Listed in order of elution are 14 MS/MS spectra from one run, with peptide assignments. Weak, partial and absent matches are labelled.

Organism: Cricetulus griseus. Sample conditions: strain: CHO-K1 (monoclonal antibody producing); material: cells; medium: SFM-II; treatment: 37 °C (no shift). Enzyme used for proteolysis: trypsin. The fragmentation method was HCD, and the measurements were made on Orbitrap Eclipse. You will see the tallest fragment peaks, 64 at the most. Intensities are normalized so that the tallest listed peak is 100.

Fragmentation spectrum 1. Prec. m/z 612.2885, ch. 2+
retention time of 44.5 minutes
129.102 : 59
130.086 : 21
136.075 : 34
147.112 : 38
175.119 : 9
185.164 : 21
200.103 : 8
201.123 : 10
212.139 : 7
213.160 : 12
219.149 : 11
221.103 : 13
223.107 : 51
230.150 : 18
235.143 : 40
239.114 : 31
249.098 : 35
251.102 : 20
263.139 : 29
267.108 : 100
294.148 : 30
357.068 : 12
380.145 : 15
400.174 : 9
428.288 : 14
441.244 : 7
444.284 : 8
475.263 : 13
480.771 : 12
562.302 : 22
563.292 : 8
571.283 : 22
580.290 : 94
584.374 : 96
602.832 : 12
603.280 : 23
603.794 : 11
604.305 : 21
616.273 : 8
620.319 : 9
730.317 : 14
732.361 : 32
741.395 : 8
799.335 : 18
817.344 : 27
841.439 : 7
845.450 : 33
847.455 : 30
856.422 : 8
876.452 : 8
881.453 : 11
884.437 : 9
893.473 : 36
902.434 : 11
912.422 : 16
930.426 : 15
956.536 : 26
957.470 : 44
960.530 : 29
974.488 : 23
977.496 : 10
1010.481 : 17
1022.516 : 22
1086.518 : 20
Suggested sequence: HETTFNSIM[+15.9949]K (confidence 0.99)
Annotation: 129.102 y1-H2O+, 130.086 y1-NH3+, 147.112 y1+, 230.150 y2-CH4SO+, 239.114 a2+, 249.098 b2-H2O+, 267.108 b2+, 294.148 y2+, 400.174 b7-H2O++, 580.290 precursor-CH4SO++, 603.280 precursor-H2O++, 616.273 b5+, 730.317 b6+, 799.335 b7-H2O+, 817.344 b7+, 856.422 y7+, 893.473 y8-CH4SO+, 902.434 a8+, 912.422 b8-H2O+, 930.426 b8+, 957.470 y8+, 1022.516 y9-CH4SO+, 1086.518 y9+

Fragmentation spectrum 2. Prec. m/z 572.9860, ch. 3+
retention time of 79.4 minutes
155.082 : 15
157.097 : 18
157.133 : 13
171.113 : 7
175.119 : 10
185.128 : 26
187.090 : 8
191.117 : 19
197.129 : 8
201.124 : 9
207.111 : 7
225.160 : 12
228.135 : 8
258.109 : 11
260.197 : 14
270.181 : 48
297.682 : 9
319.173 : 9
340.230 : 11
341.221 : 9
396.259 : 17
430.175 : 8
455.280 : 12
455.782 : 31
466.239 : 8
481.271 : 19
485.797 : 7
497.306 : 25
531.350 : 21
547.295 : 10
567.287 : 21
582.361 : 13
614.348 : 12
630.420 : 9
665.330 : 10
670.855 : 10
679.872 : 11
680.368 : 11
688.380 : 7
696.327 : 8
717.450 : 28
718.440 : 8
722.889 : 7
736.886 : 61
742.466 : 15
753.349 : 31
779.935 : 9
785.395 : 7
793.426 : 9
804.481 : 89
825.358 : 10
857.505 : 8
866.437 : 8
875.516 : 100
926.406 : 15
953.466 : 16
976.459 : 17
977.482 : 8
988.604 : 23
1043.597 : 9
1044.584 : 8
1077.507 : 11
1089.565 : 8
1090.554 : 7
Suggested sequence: GPLKTPIAAGHPSMNLL (confidence 0.99)
Annotation: 155.082 b2+, 297.682 b6++, 396.259 b4+, 497.306 b5+, 614.348 b13++, 670.855 b14-H2O++, 679.872 b14++, 680.368 b14++ iso1, 736.886 b15++, 793.426 b16++, 1043.597 b11+

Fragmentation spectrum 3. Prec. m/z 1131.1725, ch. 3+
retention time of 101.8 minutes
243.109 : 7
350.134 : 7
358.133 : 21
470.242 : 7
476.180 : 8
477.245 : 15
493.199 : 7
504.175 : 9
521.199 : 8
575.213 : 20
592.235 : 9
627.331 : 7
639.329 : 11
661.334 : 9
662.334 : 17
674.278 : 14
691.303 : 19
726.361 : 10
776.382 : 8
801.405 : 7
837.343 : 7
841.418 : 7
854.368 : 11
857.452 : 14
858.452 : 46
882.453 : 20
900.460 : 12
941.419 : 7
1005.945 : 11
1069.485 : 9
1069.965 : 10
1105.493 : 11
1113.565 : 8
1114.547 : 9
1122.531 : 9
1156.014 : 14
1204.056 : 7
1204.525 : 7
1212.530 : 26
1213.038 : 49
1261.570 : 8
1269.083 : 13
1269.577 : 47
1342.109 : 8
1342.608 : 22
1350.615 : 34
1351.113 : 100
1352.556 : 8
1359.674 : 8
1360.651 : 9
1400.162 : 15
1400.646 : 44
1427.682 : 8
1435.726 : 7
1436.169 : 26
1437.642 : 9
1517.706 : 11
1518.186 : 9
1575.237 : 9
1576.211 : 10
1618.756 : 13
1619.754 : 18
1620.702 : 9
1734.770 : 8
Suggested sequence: no peptide assigned

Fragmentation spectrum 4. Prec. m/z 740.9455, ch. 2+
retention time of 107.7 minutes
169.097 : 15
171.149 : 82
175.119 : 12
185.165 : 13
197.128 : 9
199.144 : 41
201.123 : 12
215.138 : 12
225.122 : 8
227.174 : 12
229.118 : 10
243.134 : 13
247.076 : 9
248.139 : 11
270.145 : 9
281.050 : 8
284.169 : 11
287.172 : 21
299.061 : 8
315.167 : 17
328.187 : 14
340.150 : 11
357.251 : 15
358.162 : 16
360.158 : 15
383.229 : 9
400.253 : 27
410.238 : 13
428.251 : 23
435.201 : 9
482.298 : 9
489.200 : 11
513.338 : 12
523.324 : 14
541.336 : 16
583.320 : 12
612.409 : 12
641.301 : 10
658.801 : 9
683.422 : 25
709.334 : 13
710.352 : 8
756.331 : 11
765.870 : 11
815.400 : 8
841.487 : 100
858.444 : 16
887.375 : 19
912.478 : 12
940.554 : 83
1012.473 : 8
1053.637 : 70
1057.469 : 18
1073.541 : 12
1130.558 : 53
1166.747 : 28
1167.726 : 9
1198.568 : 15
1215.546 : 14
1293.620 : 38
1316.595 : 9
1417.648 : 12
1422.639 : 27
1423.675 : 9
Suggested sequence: GSGLLLVTGPLALNR (confidence 0.90)
Annotation: 175.119 y1+, 287.172 a4+, 315.167 b4+, 400.253 a5+, 410.238 b5-H2O+, 428.251 b5+, 513.338 a6+, 523.324 b6-H2O+, 541.336 b6+, 683.422 y6+, 841.487 y8+, 940.554 y9+, 1053.637 y10+

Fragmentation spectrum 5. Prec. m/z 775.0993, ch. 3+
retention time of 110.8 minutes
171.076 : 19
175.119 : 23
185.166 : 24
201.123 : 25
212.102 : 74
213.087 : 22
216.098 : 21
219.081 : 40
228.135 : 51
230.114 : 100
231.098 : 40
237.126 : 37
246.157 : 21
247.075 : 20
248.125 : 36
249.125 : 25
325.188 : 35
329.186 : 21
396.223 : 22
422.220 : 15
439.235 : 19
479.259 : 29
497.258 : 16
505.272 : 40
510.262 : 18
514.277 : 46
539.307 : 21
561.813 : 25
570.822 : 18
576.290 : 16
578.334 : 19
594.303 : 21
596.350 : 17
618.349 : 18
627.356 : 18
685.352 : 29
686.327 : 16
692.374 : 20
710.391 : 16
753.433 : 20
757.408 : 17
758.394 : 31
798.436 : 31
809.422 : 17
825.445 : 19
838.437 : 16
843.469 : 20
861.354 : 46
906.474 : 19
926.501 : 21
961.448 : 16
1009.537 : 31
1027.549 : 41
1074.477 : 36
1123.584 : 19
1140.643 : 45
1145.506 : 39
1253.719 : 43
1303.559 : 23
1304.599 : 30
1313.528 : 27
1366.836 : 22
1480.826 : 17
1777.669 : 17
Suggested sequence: ALKEENIQTLLINPNIATVQT (confidence 0.90)
Annotation: 230.114 y2-H2O+, 231.098 y2-NH3+, 248.125 y2+, 325.188 int. INP, 329.186 y3-H2O+, 439.235 int. INPN, 505.272 b9-H2O++, 514.277 b9++, 561.813 b10-H2O++, 570.822 b10++, 618.349 b11-H2O++, 627.356 b11++, 685.352 b6+, 798.436 b7+, 825.445 y8-H2O+, 843.469 y8+, 926.501 b8+, 1009.537 b9-H2O+, 1027.549 b9+, 1123.584 b10-NH3+, 1140.643 b10+, 1253.719 b11+, 1480.826 b13+

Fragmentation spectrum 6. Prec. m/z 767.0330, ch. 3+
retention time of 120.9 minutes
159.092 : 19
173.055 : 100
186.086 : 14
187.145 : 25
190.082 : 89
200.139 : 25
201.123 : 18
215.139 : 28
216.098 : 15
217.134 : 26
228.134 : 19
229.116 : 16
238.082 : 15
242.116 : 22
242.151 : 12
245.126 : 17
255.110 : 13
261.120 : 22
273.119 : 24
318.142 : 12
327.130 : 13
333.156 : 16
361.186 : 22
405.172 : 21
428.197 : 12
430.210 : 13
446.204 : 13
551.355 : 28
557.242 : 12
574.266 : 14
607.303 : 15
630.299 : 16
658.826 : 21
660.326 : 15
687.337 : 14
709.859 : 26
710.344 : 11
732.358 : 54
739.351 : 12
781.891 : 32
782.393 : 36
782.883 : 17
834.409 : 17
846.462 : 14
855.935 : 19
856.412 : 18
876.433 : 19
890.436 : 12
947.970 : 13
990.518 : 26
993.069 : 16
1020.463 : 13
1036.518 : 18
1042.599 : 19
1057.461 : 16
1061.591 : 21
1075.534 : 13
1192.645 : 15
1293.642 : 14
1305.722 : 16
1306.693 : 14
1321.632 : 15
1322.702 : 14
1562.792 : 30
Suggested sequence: SGPFGQIFRPDNFVFGQSGAGN (confidence 0.99)
Annotation: 173.055 y2-NH3+, 186.086 int. GAG, 190.082 y2+, 216.098 int. SGA, 242.116 b3+, 255.110 int. GQS-H2O, 261.120 y3+, 273.119 int. GQS, 318.142 y4+, 327.130 int. PDN, 333.156 int. FGQ, 361.186 int. NFV, 405.172 y5+, 428.197 b5-H2O+, 430.210 int. PFGQ, 446.204 b5+, 557.242 b6-NH3+, 574.266 b6+, 658.826 b12++, 687.337 b7+, 732.358 b13++, 781.891 b14++, 782.393 b14++ iso1, 834.409 b8+, 947.970 b17++, 990.518 b9+, 1562.792 b14+

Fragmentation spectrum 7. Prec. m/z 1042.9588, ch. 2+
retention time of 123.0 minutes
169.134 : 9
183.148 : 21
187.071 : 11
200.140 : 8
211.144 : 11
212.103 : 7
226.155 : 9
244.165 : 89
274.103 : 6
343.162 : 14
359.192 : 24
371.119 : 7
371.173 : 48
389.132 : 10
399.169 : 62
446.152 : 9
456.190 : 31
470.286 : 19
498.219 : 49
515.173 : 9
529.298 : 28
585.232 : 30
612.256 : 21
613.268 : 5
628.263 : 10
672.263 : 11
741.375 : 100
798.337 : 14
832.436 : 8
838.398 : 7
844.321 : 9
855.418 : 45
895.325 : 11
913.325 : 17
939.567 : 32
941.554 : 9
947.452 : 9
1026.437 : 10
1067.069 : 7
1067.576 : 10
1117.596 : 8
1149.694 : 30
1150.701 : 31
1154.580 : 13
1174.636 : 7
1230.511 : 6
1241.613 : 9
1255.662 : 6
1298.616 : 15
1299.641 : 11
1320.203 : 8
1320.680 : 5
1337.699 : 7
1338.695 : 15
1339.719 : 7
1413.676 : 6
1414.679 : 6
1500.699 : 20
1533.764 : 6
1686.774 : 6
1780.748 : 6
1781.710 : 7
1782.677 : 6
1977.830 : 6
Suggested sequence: C[+39.9949]VGVGESDGSIWNPDGIDPK (confidence 0.70) / another sequence or form (confidence 0.30)
Annotation: 187.071 int. GE, 212.103 int. NP, 226.155 y2-H2O+, 244.165 y2+, 274.103 int. GES, 343.162 int. GVGE, 359.192 y3+, 371.173 a4+, 389.132 int. GESD, 399.169 b4+, 456.190 b5+, 498.219 int. PDGID, 529.298 y5+, 585.232 b6+, 672.263 b7+, 741.375 y7+, 838.398 y8-NH3+, 844.321 b9+, 855.418 y8+, 913.325 b10-H2O+, 1154.580 y10+, 1230.511 b12+, 1241.613 y11+, 1413.676 y13+, 1414.679 y13+ iso1, 1500.699 y14+, 1686.774 y16+

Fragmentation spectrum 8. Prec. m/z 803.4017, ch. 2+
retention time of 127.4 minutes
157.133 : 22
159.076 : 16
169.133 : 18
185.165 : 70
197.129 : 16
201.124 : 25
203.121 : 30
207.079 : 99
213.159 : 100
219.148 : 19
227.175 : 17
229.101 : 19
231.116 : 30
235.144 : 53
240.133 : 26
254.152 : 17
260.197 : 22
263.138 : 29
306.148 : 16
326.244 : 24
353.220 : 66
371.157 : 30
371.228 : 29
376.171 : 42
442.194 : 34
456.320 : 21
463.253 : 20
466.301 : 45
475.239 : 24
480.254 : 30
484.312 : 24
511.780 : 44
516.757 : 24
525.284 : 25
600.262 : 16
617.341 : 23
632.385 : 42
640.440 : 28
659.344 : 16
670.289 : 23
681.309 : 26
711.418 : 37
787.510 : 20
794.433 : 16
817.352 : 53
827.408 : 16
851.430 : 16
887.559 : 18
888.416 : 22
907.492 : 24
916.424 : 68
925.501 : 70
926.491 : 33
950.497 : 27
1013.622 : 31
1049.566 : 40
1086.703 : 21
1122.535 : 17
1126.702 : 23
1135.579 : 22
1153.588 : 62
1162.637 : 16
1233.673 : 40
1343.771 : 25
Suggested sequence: VIISAPSADAPMFVMG (confidence 0.45) / VILSAPSADAPMFVMG (confidence 0.45)
Annotation (best match): 185.165 a2+, 207.079 y2+, 213.159 b2+, 306.148 y3+, 326.244 b3+, 371.157 int. PSAD, 376.171 int. PMF, 442.194 int. PSADA, 456.320 a5+, 466.301 b5-H2O+, 475.239 int. PMFV, 484.312 b5+, 681.309 y6+, 907.492 b10-H2O+, 925.501 b10+, 1135.579 b12-H2O+, 1153.588 b12+

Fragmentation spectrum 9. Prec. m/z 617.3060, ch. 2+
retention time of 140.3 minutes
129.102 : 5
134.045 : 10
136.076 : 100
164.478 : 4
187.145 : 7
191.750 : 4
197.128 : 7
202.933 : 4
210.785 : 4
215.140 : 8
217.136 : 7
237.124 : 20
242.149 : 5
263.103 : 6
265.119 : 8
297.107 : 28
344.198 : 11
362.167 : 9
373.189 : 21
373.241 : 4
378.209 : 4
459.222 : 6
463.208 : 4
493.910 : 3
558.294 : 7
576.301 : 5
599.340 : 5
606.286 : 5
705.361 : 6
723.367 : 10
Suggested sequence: LTFVDFLTYD (confidence 0.99)
Annotation: 134.045 y1+, 136.076 imm Y, 187.145 a2+, 197.128 b2-H2O+, 215.140 b2+, 237.124 int. TY-CO, 263.103 int. DF, 265.119 int. TY, 297.107 y2+, 344.198 b3-H2O+, 558.294 b5-H2O+, 576.301 b5+, 705.361 b6-H2O+, 723.367 b6+

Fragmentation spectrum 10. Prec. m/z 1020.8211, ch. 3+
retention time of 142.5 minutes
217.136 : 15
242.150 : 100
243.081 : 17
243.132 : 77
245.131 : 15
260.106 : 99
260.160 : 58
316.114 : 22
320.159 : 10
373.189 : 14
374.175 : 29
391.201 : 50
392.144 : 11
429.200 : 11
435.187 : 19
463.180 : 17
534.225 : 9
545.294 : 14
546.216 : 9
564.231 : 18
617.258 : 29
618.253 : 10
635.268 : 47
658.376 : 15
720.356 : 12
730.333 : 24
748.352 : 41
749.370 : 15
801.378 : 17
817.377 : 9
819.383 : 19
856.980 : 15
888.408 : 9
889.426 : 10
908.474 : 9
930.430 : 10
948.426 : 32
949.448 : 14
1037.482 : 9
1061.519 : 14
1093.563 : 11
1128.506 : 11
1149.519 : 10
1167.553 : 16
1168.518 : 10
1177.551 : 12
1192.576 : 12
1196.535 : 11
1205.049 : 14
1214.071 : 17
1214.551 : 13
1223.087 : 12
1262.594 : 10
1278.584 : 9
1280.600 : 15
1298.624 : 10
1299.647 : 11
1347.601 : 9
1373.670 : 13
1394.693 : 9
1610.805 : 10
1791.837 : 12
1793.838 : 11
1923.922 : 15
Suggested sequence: TAFDEAIAELDTLNEESYKDSTLIMQL (confidence 0.90)
Annotation: 217.136 int. IM-CO, 242.150 y2-H2O+, 243.132 y2-NH3+, 245.131 int. IM, 260.106 int. MQ, 260.160 y2+, 316.114 int. DEA, 320.159 b3+, 373.189 y3-H2O+, 374.175 y3-NH3+, 391.201 y3+, 392.144 int. FDE, 429.200 int. DEAI, 435.187 b4+, 463.180 int. AFDE, 546.216 b5-H2O+, 564.231 b5+, 617.258 b6-H2O+, 635.268 b6+, 720.356 a7+, 730.333 b7-H2O+, 748.352 b7+, 801.378 b8-H2O+, 819.383 b8+, 930.430 b9-H2O+, 948.426 b9+, 1061.519 b10+, 1128.506 b20++

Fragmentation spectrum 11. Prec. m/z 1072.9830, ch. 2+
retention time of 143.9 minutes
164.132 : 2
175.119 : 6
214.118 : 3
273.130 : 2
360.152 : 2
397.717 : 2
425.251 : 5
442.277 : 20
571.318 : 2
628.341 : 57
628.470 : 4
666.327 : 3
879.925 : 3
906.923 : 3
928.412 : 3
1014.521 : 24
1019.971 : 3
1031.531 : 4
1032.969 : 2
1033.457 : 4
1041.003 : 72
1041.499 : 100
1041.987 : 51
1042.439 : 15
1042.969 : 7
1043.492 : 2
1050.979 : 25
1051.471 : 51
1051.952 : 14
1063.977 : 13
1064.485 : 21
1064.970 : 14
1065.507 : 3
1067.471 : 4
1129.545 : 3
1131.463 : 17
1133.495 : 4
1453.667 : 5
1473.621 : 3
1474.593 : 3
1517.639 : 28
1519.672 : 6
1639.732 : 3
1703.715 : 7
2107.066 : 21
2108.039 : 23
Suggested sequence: MVNPT[+79.9663]VFFDISADGEPLGR (confidence 0.45) / another sequence or form (confidence 0.55)
Annotation: 175.119 y1+, 425.251 y4-NH3+, 442.277 y4+, 571.318 y5+, 628.341 y6+, 1014.521 y10+, 1063.977 precursor-H2O++, 1064.485 precursor-NH3++, 1129.545 y11+, 1131.463 b9+, 1517.639 b13+, 1703.715 b15+

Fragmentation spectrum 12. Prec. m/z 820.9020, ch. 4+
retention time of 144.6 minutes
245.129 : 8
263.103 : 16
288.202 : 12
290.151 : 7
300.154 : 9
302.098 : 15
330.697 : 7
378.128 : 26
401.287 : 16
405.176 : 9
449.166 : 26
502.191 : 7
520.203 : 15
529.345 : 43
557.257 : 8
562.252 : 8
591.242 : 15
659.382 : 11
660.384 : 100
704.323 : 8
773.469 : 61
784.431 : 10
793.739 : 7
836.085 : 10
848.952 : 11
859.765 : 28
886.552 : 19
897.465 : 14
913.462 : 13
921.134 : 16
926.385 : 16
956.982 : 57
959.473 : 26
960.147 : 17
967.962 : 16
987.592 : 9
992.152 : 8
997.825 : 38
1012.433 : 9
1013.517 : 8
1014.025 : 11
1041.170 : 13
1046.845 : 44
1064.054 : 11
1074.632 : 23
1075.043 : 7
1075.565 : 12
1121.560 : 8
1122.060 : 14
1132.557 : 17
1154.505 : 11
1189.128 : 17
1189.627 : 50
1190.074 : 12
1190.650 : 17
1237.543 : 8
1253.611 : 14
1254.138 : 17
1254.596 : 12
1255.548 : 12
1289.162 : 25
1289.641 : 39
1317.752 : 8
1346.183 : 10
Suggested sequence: AAFDDAIAELDTLSEESYKDSTLIMQLLR plus a sodium ion in place of a proton (+21.982 Da), site not determined (confidence 0.90)
Annotation: 245.129 int. IM, 263.103 int. FD, 288.202 y2+, 290.151 b3+, 300.154 int. DAI, 302.098 int. DDA, 330.697 y5++, 378.128 int. FDD, 401.287 y3+, 405.176 b4+, 449.166 int. AFDD, 502.191 b5-H2O+, 520.203 b5+, 529.345 y4+, 591.242 b6+, 659.382 y11++, 660.384 y5+, 704.323 b7+, 773.469 y6+, 784.431 y13++, 836.085 y21+++, 848.952 y14++, 859.765 y22+++, 886.552 y7+, 897.465 y23+++, 913.462 y15++, 921.134 y24+++, 926.385 b9+, 956.982 y16++, 959.473 y25+++, 987.592 y8+, 997.825 y26+++, 1013.517 y17++, 1014.025 y17++ iso1, 1046.845 y27+++, 1064.054 y18++, 1074.632 y9+, 1121.560 y19++, 1122.060 y19++ iso1, 1154.505 b11+, 1237.543 b12-H2O+, 1253.611 y21++, 1255.548 b12+, 1289.162 y22++, 1317.752 y11+

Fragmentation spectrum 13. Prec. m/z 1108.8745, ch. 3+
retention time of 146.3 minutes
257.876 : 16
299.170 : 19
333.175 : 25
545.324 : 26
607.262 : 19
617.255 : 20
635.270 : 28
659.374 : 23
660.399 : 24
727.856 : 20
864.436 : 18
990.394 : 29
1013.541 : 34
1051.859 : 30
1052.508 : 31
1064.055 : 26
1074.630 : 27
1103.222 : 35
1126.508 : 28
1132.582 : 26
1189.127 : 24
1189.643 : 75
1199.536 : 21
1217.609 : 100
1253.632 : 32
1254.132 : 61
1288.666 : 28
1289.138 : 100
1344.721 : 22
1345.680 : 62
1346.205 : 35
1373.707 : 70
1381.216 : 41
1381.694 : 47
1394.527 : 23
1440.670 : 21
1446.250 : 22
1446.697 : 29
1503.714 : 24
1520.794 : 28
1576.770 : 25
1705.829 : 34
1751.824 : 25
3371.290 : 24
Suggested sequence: TAFDEAIAELDTLSEESYKDSTLIMQLLR with a sodium ion in place of a proton (+21.982 Da) (unlocalised) (confidence 0.40) / another sequence or form (confidence 0.60)
Annotation: 617.255 b6-H2O+, 635.270 b6+, 659.374 y11++, 660.399 y5+, 1013.541 y17++, 1064.055 y18++, 1074.630 y9+, 1103.222 precursor-NH3+++, 1189.643 y10+, 1253.632 y21++, 1254.132 y21++ iso1, 1289.138 y22++, 1345.680 y23++, 1381.216 y24++, 1576.770 y27++

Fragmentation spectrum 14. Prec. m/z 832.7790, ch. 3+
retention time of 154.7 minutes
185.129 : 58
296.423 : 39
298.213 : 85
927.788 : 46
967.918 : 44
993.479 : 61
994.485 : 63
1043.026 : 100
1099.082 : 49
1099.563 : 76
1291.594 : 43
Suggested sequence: VVVLVGHDAVREALGGQAEEFSGR as its M+1 isotope (confidence 0.60) / another sequence or form (confidence 0.40)
Annotation: 185.129 int. AL, 298.213 b3+, 993.479 y19++, 1043.026 y20++, 1099.563 y21++